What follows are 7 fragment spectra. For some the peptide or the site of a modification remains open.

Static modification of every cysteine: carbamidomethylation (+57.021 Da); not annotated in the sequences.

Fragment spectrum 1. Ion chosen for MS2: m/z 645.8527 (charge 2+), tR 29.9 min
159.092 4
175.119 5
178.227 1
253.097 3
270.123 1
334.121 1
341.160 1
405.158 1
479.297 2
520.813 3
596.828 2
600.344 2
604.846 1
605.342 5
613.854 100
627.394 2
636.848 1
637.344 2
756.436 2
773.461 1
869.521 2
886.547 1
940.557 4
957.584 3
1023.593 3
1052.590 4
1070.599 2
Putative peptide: WM[+15.9949]ALESILRR, probability 85%
Labelled peaks: 613.85 = prec-CH4SO++, 175.12 = y1, 1052.59 = b9-CH4SO, 940.56 = y8-NH3, 159.09 = imm(W), 957.58 = y8, 756.44 = y6-NH3, 479.30 = y8++, 627.39 = y5-NH3, 869.52 = y7-NH3, 637.34 = prec-NH3++, 636.85 = prec-H2O++, 270.12 = b2-CH4SO, 341.16 = b3-CH4SO, 334.12 = b2, 405.16 = b3, 886.55 = y7, 773.46 = y6

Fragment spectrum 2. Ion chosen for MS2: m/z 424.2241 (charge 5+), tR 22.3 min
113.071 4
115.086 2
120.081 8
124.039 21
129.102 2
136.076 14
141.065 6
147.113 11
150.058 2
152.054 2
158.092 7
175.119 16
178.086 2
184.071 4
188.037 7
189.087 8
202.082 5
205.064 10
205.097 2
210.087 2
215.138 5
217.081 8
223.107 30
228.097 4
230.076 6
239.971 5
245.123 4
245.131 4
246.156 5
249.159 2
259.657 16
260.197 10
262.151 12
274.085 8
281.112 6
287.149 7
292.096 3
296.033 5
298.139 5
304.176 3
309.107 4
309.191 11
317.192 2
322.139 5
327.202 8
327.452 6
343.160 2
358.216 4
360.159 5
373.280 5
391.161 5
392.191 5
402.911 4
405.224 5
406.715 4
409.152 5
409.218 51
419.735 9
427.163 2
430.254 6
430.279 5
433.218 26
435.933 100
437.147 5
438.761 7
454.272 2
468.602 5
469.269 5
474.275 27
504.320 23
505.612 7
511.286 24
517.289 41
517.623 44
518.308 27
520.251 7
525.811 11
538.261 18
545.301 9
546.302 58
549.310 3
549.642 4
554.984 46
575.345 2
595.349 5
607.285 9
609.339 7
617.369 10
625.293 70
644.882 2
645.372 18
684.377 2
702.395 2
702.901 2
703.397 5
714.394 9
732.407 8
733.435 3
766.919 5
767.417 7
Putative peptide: GM[+15.9949]SYLEDVRLVHRDLAAR, probability 99%
Labelled peaks: 435.93 = y11+++, 554.98 = y14+++, 517.62 = y13+++ isotope, 517.29 = y13+++, 474.28 = y12+++, 175.12 = y1, 136.08 = imm(Y), 525.81 = y9++, 205.06 = b2, 545.30 = y5, 419.74 = y7++, 274.09 = b3-H2O, 158.09 = y1-NH3, 767.42 = y13-NH3++ isotope, 609.34 = y15+++, 141.07 = b2-CH4SO, 595.35 = y10-NH3++, 246.16 = y2, 766.92 = y13-NH3++, 430.28 = y4, 469.27 = y8++, 437.15 = b4-H2O, 391.16 = b4-CH4SO, 402.91 = y10+++, 228.10 = b3-CH4SO, 292.10 = b3, 317.19 = y3, 702.90 = y12-NH3++ isotope, 644.88 = y11-NH3++, 702.40 = y12-NH3++, 684.38 = y6-NH3

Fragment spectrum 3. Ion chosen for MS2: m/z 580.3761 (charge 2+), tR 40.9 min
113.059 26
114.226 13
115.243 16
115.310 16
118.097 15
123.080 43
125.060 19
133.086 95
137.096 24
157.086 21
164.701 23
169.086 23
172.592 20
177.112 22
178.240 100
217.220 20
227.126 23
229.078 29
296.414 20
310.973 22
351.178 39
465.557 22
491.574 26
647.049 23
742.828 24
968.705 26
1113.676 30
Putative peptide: unidentified

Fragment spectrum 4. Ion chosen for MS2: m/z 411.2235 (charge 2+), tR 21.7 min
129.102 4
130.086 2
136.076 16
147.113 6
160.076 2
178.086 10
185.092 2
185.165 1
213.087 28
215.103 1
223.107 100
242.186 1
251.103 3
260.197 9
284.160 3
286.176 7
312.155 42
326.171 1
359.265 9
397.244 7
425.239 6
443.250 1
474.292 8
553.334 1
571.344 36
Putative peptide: YSPDVLK, probability 90%
Labelled peaks: 223.11 = a2, 312.16 = internal PDV, 571.34 = y5, 213.09 = internal PD, 136.08 = imm(Y), 359.27 = y3, 260.20 = y2, 474.29 = y4, 286.18 = y5++, 425.24 = internal PDVL, 147.11 = y1, 129.10 = y1-H2O, 251.10 = b2, 185.09 = internal SP, 130.09 = y1-NH3, 215.10 = internal DV, 242.19 = y2-H2O, 553.33 = y5-H2O

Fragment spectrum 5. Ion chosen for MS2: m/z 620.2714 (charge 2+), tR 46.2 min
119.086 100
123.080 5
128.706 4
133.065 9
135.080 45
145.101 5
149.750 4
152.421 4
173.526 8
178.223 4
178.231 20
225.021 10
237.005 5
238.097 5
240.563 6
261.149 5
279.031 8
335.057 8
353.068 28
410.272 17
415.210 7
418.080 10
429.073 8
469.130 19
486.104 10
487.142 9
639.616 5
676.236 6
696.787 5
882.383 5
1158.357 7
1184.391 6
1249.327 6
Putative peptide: not identified

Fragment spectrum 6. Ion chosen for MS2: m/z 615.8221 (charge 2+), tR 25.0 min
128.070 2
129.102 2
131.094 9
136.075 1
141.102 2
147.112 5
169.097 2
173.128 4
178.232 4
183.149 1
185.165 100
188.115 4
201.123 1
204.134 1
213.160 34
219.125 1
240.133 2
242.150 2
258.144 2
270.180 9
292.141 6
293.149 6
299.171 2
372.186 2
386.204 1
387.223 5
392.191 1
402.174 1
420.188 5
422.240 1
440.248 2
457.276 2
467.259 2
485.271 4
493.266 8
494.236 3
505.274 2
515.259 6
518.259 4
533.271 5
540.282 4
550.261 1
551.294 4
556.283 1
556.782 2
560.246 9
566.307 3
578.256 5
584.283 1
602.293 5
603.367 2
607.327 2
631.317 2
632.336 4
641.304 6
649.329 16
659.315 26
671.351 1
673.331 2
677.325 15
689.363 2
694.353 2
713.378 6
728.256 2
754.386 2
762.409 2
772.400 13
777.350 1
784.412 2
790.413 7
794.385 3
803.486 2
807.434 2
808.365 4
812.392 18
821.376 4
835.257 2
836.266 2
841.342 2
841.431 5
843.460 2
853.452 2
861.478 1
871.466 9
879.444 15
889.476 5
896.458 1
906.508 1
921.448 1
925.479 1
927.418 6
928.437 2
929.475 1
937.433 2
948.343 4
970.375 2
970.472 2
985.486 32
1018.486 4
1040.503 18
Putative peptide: unknown

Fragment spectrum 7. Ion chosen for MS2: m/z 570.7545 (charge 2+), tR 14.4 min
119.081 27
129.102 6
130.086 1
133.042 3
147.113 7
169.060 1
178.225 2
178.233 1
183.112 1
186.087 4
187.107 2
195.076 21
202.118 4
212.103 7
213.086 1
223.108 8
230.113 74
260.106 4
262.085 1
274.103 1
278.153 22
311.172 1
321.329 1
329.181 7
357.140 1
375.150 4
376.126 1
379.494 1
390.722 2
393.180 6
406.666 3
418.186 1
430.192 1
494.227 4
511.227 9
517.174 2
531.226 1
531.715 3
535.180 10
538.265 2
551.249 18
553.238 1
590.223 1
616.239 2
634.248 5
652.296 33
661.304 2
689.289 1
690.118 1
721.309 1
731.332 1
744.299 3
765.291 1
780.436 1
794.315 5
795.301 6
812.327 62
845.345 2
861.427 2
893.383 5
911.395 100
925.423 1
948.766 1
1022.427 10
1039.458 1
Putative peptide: TQM[+15.9949]ELNNM[+15.9949]K, probability 40%
Labelled peaks: 911.40 = y7, 230.11 = b2, 1022.43 = y8-NH3, 511.23 = y8-H2O++, 147.11 = y1, 212.10 = b2-H2O, 129.10 = y1-H2O, 893.38 = y7-H2O, 202.12 = a2, 262.09 = internal NM[+15.9949], 213.09 = b2-NH3, 130.09 = y1-NH3, 1039.46 = y8, 376.13 = internal NNM[+15.9949]

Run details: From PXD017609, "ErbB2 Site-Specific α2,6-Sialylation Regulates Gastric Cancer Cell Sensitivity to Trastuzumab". The sample analysed here came from Homo sapiens. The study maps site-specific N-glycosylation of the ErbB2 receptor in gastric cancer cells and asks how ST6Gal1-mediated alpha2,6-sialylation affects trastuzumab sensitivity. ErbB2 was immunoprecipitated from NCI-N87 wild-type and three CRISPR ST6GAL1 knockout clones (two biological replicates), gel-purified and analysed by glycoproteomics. Digestion of the proteins employed trypsin. The mass spectrometer used was Orbitrap Fusion, with HCD as the fragmentation method.